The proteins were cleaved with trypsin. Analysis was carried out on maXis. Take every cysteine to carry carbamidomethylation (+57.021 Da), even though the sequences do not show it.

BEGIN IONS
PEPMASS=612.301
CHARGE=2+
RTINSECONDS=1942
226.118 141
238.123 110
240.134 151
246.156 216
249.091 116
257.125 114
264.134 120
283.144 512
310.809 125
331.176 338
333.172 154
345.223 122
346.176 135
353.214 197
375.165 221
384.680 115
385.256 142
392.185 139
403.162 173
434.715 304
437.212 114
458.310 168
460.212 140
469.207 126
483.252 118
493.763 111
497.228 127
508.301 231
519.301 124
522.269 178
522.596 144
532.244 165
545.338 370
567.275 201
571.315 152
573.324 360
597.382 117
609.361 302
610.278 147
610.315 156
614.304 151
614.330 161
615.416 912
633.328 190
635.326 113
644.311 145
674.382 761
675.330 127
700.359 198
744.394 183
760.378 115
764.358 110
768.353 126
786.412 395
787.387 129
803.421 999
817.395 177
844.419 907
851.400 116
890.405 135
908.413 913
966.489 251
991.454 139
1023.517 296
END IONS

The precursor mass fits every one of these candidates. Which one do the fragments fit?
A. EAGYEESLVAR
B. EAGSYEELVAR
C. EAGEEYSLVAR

The answer is A.

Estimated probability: 99%
Interpreted peaks: y2 at 246.156, y3 at 345.223, b4-H2O at 403.162, y4 at 458.310, y5 at 545.338, y6 at 674.382, y7-NH3 at 786.412, y7 at 803.421, y8 at 966.489, y9 at 1023.517